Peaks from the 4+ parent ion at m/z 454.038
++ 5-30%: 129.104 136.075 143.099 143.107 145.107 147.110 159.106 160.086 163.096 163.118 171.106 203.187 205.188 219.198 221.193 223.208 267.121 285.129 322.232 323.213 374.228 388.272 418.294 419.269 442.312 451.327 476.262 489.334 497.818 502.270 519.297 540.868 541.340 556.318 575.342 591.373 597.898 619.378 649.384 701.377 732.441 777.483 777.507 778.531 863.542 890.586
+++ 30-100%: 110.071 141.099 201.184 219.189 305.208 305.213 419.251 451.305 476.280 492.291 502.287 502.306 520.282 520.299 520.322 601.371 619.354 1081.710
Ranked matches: {"(+304.21)-NTVIPTK(+304.21)K(+304.21)": 0.99}
Intensity explained: 27%
Cleavages seen: 6 of 7
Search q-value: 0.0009
Stretches of unproven order: P5-T6
Annotation: 419.251 b1, 502.287 b2-H2O, 1081.710 y4, 520.299 b2, 601.371 b3-H2O, 305.208 tag ion, 619.378 b3, 591.373 a3, 451.327 y1, 597.898 y5^2, 442.312 y2^2, 732.441 b4

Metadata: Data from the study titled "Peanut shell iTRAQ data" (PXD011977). Sample: Arachis hypogaea. Experimental condition: run type: fraction series; material: shell; extract: high-pH reversed-phase peptide fraction; itraq channels: mixed treatment conditions. Digestion of the proteins employed trypsin. Tandem mass spectra were obtained on TripleTOF 5600.